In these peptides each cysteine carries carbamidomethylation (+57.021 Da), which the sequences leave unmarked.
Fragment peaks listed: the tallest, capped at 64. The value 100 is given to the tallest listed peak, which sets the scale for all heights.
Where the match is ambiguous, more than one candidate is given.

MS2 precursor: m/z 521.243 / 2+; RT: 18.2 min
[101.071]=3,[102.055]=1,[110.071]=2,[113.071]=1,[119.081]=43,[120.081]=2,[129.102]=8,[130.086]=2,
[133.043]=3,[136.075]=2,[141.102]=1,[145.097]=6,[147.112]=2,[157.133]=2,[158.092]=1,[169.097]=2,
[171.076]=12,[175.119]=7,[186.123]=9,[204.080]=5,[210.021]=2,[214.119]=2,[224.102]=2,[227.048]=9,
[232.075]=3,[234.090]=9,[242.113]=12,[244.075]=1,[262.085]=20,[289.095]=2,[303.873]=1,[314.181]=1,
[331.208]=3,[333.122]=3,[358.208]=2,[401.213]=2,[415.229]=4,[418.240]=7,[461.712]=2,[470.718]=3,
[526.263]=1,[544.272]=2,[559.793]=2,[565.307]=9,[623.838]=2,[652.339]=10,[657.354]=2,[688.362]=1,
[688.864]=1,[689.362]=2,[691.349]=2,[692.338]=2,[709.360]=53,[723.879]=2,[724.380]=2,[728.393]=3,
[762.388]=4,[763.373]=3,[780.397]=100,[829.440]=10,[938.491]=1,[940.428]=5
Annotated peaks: y1 +R 175.119 | y3 +GV 331.208 | y4 +S 418.240 | y5 +F 565.307 | y6 +S 652.339 | y7 +G 709.360 | y8 +A 780.397 | y9 +C 940.428 | y9^2 470.718 | b2 +TC 262.085 | b3 +A 333.122 | y1-NH3 158.092 | y3-NH3 314.181 | y4-NH3 401.213 | y7-H2O 691.349 | y7-NH3 692.338 | y8-H2O 762.388 | y8-NH3 763.373 | y9-H2O^2 461.712 | b2-H2O 244.075 | a2 234.090 | internal-CA-CO 204.080 | internal-CA 232.075 | internal-CAG 289.095 | immonium F 120.081 | immonium C(cam) 133.043
Sequence: TCAGSFSGVR (prob. 99%)
Mods: only the fixed ones
Calculated mass: 1040.4709 Da
Backbone bonds with an ion: 8 of 9
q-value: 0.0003
Species: Homo sapiens
Order taken from the database: G8-V9

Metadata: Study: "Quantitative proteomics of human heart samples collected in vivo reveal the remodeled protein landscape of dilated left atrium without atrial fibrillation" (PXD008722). Organism: Homo sapiens. Sample conditions: material: right atrium biopsy; clinical group: mitral valve regurgitation; fraction: 2. Cleavage enzyme: trypsin. Run on Q Exactive, fragmented with HCD.